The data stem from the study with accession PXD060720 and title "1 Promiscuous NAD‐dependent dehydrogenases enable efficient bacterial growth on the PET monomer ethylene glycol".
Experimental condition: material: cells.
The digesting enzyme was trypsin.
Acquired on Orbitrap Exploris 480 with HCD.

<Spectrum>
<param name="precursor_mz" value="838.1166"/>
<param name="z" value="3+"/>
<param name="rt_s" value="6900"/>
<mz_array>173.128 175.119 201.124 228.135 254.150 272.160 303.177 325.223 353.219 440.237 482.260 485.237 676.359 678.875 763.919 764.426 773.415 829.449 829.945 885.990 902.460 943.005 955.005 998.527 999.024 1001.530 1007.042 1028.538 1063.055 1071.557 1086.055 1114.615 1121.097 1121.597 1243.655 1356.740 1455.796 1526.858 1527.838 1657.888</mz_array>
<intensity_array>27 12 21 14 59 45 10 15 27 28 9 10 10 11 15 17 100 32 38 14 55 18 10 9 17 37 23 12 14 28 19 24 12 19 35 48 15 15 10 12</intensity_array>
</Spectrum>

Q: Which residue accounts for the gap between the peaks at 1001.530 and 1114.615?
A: The gap is 113.085, which matches leucine or isoleucine (L/I), residue mass 113.084.

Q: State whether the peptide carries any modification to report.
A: None to report.

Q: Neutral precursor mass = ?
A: 2511.328 Da, obtained as 3 × (m/z − 1.00728).

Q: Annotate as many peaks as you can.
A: 175.119: y1 +R | 303.177: y2 +Q | 440.237: y3 +H | 676.359: y5 +HV | 773.415: y6 +P | 902.460: y7 +E | 1001.530: y8 +V | 1114.615: y9 +L | 1243.655: y10 +E | 1356.740: y11 +L | 678.875: y11++ | 1455.796: y12 +V | 1526.858: y13 +A | 763.919: y13++ | 1657.888: y14 +M | 829.449: y14++ | 885.990: y15++ +I | 943.005: y16++ +N | 1007.042: y17++ +Q | 1071.557: y18++ +E | 1121.097: y19++ +V | 272.160: b3 +GLT | 998.527: y17-NH3++ | 1063.055: y18-NH3++ | 254.150: b3-H2O | 353.219: b4-H2O | 482.260: b5-H2O | 1028.538: b19-NH3++ | 173.128: TV-CO internal | 201.124: TV internal | 228.135: NI internal | 485.237: EQNI internal | 764.426: y13++ isotope | 829.945: y14++ isotope | 999.024: y17-NH3++ isotope | 1121.597: y19++ isotope

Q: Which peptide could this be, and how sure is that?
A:
#1 GLTVEQNIMAVLELVEPHVHQR (prob. 0.99)